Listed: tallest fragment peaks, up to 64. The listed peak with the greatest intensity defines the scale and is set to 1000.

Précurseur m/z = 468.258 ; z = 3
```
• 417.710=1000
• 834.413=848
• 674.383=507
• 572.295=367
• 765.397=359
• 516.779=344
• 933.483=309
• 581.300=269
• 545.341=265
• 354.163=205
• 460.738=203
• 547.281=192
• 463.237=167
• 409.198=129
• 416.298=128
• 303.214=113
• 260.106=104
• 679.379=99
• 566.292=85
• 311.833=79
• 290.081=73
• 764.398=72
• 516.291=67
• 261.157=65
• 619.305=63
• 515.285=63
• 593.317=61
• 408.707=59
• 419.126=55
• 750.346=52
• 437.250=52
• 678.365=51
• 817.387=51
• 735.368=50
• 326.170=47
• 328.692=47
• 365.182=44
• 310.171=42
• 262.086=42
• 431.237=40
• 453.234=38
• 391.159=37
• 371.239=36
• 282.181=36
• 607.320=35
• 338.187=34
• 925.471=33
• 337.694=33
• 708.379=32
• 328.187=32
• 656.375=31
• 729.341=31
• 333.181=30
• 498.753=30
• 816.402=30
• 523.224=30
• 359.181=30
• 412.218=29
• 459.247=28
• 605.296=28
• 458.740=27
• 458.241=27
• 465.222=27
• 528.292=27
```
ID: LPVPAPVHQAAM[Oxidation]R - good
Mods: oxidation on M12; Molecular formula: C62H103N19O16S; Explained intensity: 8%; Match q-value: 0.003; Organism: Myxococcus xanthus; Neutral mass: 1401.752 Da; Order not fixed by the main ion series: L1-V3, P6-V7, H8-R13
Ion assignments:
```
• 417.710=1000 (unassigned)
• 834.413=848 (unassigned)
• 674.383=507 (unassigned)
• 572.295=367 (unassigned)
• 765.397=359 (unassigned)
• 516.779=344 (unassigned)
• 933.483=309 (unassigned)
• 581.300=269 (unassigned)
• 545.341=265 (unassigned)
• 354.163=205 (unassigned)
• 460.738=203 (unassigned)
• 547.281=192 (y10 2+)
• 463.237=167 (y8 2+)
• 409.198=129 (unassigned)
• 416.298=128 (unassigned)
• 303.214=113 (unassigned)
• 260.106=104 (unassigned)
• 679.379=99 (unassigned)
• 566.292=85 (unassigned)
• 311.833=79 (unassigned)
• 290.081=73 (unassigned)
• 764.398=72 (unassigned)
• 516.291=67 (unassigned)
• 261.157=65 (unassigned)
• 619.305=63 (unassigned)
• 515.285=63 (y10-CH4SO 2+)
• 593.317=61 (unassigned)
• 408.707=59 (unassigned)
• 419.126=55 (unassigned)
• 750.346=52 (unassigned)
• 437.250=52 (unassigned)
• 678.365=51 (unassigned)
• 817.387=51 (unassigned)
• 735.368=50 (unassigned)
• 326.170=47 (unassigned)
• 328.692=47 (unassigned)
• 365.182=44 (y6 2+)
• 310.171=42 (unassigned)
• 262.086=42 (unassigned)
• 431.237=40 (y8-CH4SO 2+)
• 453.234=38 (unassigned)
• 391.159=37 (unassigned)
• 371.239=36 (unassigned)
• 282.181=36 (unassigned)
• 607.320=35 (unassigned)
• 338.187=34 (unassigned)
• 925.471=33 (y8)
• 337.694=33 (unassigned)
• 708.379=32 (unassigned)
• 328.187=32 (unassigned)
• 656.375=31 (unassigned)
• 729.341=31 (y6)
• 333.181=30 (unassigned)
• 498.753=30 (y9 2+)
• 816.402=30 (unassigned)
• 523.224=30 (unassigned)
• 359.181=30 (unassigned)
• 412.218=29 (unassigned)
• 459.247=28 (unassigned)
• 605.296=28 (unassigned)
• 458.740=27 (unassigned)
• 458.241=27 (unassigned)
• 465.222=27 (unassigned)
• 528.292=27 (unassigned)
```

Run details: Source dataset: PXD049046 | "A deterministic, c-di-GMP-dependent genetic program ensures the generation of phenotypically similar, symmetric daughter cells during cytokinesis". Species of origin: Myxococcus xanthus. Experimental condition: material: cells; treatment: biotin 100 µM and cephalexin 35 µg/ml; time: 4 h; medium: 1% CTT liquid medium; extract: streptavidin enrichment of biotinylated proteins, on-bead tryptic digest. The peptides come from proteins digested with trypsin. The spectra come from Orbitrap Exploris 480, and fragmentation was by HCD.